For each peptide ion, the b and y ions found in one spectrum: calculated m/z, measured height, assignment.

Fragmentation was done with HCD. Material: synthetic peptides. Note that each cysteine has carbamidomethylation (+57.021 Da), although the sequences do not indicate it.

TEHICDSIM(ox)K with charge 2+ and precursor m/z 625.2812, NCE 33
- 510.236 (100) y8^2
- 368.156 (82) b3
- 294.148 (39) y2
- 769.322 (37) y6
- 882.406 (24) y7
- 481.241 (22) b4
- 147.113 (21) y1
- 843.330 (15) b7
- 494.264 (15) y4
- 756.298 (13) b6
- 956.414 (11) b8
- 231.098 (10) b2
- 1019.465 (10) y8
- 574.757 (7) y9^2
- 609.291 (7) y5
- 641.271 (5) b5
- 1103.450 (5) b9
- 422.169 (4) b7^2
- 407.232 (4) y3

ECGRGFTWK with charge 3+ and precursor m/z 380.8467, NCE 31
- 426.230 (100) y7^2
- 147.113 (59) y1
- 333.192 (33) y2
- 434.240 (30) y3
- 506.245 (27) y8^2
- 638.330 (11) y5
- 397.719 (11) y6^2
- 581.308 (2) y4
- 217.624 (1) y3^2
- 290.081 (1) b2

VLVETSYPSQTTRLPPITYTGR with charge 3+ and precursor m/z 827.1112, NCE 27
- 844.460 (100) y15^2
- 1084.553 (97) y19^2
- 1020.031 (80) y18^2
- 1134.087 (79) y20^2
- 969.508 (62) y17^2
- 213.160 (44) b2
- 925.992 (36) y16^2
- 904.489 (10) y8
- 312.228 (9) b3
- 1190.629 (6) y21^2
- 441.271 (4) b4
- 175.119 (3) y1
- 807.436 (3) y7
- 795.934 (3) y14^2
- 1104.557 (3) b10
- 637.864 (3) y11^2
- 688.388 (2) y12^2
- 452.748 (2) y8^2
- 629.350 (2) b6

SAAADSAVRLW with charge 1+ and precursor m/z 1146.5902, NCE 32
- 731.420 (100) y6
- 829.416 (28) b9
- 942.500 (11) b10
- 574.247 (9) b7
- 503.210 (5) b6
- 416.178 (5) b5
- 474.282 (5) y3
- 846.447 (4) y7
- 644.388 (3) y5
- 673.315 (3) b8
- 230.114 (2) b3
- 573.351 (2) y4
- 318.181 (2) y2

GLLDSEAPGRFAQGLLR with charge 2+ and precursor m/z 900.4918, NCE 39
- 701.383 (100) y13^2
- 175.119 (66) y1
- 593.346 (61) y11^2
- 171.113 (23) b2
- 804.473 (22) y7
- 557.828 (22) y10^2
- 657.404 (12) y6
- 284.197 (8) b3
- 458.309 (8) y4
- 586.367 (7) y5
- 1114.648 (6) y10
- 288.203 (6) y2
- 1342.675 (6) b13
- 399.224 (5) b4
- 758.897 (5) y14^2
- 1399.696 (4) b14
- 1512.781 (4) b15
- 1625.865 (4) b16
- 996.511 (4) b10
- 815.439 (3) y15^2
- 486.256 (3) b5
- 657.867 (3) y12^2
- 615.298 (2) b6
- 401.287 (2) y3
- 480.791 (2) y8^2
- 1214.616 (2) b12
- 509.301 (1) y9^2
- 1185.685 (1) y11

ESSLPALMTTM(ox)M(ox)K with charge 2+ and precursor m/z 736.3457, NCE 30
- 1055.493 (100) y9
- 528.250 (38) y9^2
- 304.114 (27) b3
- 774.319 (24) y6
- 887.404 (21) y7
- 643.279 (18) y5
- 958.441 (12) y8
- 542.231 (9) y4
- 147.113 (8) y1
- 217.082 (6) b2
- 441.184 (3) y3
- 294.148 (3) y2
- 584.792 (2) y10^2
- 417.198 (2) b4

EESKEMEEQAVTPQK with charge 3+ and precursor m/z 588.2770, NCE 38
- 372.224 (100) y3
- 473.272 (36) y4
- 643.377 (24) y6
- 572.340 (13) y5
- 259.092 (10) b2
- 147.113 (9) y1
- 275.171 (9) y2
- 734.303 (6) b6
- 771.436 (4) y7
- 603.262 (4) b5
- 863.345 (3) b7
- 992.388 (2) b8
- 474.219 (1) b4
- 900.479 (1) y8
- 1029.521 (1) y9
- 1160.562 (1) y10
- 186.616 (1) y3^2